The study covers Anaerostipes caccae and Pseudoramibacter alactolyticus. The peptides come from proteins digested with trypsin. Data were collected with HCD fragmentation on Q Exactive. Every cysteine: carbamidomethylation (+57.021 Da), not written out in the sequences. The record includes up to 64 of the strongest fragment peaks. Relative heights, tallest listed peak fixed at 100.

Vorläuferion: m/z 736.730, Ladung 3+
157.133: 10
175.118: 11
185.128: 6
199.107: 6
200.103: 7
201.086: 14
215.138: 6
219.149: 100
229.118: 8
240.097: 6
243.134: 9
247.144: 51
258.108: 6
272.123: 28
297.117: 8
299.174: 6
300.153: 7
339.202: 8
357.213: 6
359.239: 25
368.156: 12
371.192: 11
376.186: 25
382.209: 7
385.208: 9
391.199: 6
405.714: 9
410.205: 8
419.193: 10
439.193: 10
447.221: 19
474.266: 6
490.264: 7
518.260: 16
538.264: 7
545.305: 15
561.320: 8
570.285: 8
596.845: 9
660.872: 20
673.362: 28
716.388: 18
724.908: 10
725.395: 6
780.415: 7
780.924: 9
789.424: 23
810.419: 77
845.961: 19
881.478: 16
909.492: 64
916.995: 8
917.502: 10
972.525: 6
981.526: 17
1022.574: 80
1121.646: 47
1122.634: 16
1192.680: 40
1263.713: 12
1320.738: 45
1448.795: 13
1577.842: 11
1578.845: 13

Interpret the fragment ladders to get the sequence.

The precursor appears at m/z 736.730 with charge 3+; its neutral mass is 2207.168 Da.

The y-ion series, read from the C-terminus, with a start of 19.018 (water plus a proton):
y1 175.118: +156.100 = R
y3 359.239: +184.121 = a mass that would fit A + L/I
y4 474.266: +115.027 = D
y5 545.305: +71.039 = A
y6 673.362: +128.057 = Q
y7 810.419: +137.057 = H
y8 909.492: +99.073 = V
y9 1022.574: +113.082 = L/I
y10 1121.646: +99.072 = V
y11 1192.680: +71.034 = A
y12 1263.713: +71.033 = A
y13 1320.738: +57.025 = G
y14 1448.795: +128.057 = Q
y15 1577.842: +129.047 = E
Last y ion to MH+: 630.33 = an unread stretch

Here is the b series, read from the N-terminus and starting from a proton (1.007):
b2 247.144: +246.137 = a mass that would fit F + V
b3 376.186: +129.042 = E
b4 447.221: +71.035 = A
b5 518.260: +71.039 = A

Joining the ladders at b 518.260 and y 1577.842: 113.08 = L/I

What the steps support is [246.137 Da]EAALEQGAAVLVHQAD[184.121 Da]R; they leave the rest open. Leu and Ile weigh the same, so both are written L.

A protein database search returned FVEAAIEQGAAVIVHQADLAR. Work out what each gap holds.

FV accounts for the 246.137 gap (calc. 246.137).
LA accounts for the 184.121 gap (calc. 184.121).
Its calculated mass is 2207.170 Da, and the precursor gives 2207.168.

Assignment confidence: 99%
Fragment matches: 157.133 [int(AI-CO)], 175.118 [y1], 185.128 [int(AI)], 200.103 [int(QA)], 201.086 [int(EA)], 215.138 [int(IE-CO)], 219.149 [a2], 229.118 [int(VE)], 240.097 [int(EQ-H2O)], 243.134 [int(IE)], 247.144 [b2], 258.108 [int(EQ)], 272.123 [int(EAA)], 299.174 [int(GAAV)], 300.153 [int(VEA)], 359.239 [y3], 371.192 [int(IEQ)], 376.186 [b3], 385.208 [int(EAAI)], 405.714 [y7++], 447.221 [b4], 474.266 [y4], 490.264 [a5], 518.260 [b5], 545.305 [y5], 561.320 [y10++], 596.845 [y11++], 660.872 [y13++], 673.362 [y6], 716.388 [y14-NH3++], 724.908 [y14++], 780.415 [y15-H2O++], 789.424 [y15++], 810.419 [y7], 845.961 [y16++], 881.478 [y17++], 909.492 [y8], 916.995 [y18++], 917.502 [y18++ isotope], 972.525 [y19-H2O++], 981.526 [y19++], 1022.574 [y9], 1121.646 [y10], 1192.680 [y11], 1263.713 [y12], 1320.738 [y13], 1448.795 [y14], 1577.842 [y15], 1578.845 [y15 isotope]